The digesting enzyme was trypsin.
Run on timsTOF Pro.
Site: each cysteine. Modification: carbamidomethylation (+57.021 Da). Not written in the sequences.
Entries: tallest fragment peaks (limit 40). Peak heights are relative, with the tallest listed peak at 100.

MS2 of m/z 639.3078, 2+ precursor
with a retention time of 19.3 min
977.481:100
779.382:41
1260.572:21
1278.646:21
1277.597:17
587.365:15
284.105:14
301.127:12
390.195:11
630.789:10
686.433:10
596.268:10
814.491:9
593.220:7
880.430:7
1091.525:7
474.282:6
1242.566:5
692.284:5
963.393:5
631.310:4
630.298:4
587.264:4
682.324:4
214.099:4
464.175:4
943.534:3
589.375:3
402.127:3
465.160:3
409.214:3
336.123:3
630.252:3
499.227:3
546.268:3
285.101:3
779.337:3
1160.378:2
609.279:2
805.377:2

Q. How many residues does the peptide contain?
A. Residue count: 10.

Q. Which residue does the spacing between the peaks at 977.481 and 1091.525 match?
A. Here the gap is 114.044, a match for asparagine (N) with its residue mass of 114.043.

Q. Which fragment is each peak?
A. y3+ (409.214); y5+ (682.324); y6+ (779.382); y6++ (390.195); y7+ (880.430); y8+ (977.481); y9+ (1091.525); y9++ (546.268); b2+ (301.127); b4+ (499.227); b2-NH3+ (284.105); parent-H2O++ (630.298); parent-NH3++ (630.789); parent+ (1277.597)

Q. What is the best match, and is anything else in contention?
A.
1. WNPTPSWSFR, probability 0.99
Probably co-isolated: YGDEQVLIWR/2 at m/z 639.83, with b4+ (465.160); y3+ (474.282); y4+ (587.365); b5+ (593.220); y5+ (686.433); b6+ (692.284); y6+ (814.491); y7+ (943.534)